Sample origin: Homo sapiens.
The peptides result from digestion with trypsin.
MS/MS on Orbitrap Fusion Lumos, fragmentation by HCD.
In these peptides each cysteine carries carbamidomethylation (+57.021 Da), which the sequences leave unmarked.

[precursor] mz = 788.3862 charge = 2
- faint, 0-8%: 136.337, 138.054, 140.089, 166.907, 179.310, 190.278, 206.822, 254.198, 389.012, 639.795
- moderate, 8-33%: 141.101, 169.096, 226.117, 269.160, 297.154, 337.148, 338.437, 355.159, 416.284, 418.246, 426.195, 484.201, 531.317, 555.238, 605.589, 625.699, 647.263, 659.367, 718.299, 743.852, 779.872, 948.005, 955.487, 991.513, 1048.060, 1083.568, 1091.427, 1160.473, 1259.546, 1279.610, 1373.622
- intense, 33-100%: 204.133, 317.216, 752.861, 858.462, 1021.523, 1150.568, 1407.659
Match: not identified